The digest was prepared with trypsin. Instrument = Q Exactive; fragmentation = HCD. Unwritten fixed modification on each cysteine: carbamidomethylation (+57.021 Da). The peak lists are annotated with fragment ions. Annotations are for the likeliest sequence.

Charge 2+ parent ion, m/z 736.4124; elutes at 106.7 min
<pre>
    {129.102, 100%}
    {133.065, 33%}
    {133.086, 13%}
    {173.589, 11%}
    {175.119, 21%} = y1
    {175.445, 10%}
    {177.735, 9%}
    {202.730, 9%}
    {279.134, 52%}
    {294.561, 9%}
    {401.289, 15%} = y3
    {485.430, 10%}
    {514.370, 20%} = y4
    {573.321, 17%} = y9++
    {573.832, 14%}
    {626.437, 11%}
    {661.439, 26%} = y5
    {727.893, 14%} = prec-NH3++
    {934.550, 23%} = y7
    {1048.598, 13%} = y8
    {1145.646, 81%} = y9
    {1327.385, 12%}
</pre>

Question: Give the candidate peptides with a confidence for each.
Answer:
1. [Gln->pyro-Glu]-QSKPNCLFLLLR - 99%

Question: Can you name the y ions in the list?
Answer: y1, y3, y4, y5, y7, y8 and y9.

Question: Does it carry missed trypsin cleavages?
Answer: Zero.

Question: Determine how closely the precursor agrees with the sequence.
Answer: The calculated m/z equals 736.4081; accordingly, the error equals +5.8 ppm.

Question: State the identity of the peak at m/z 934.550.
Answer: That peak, m/z 934.550, is y7: the last 7 residues (CLFLLLR), charge 1+.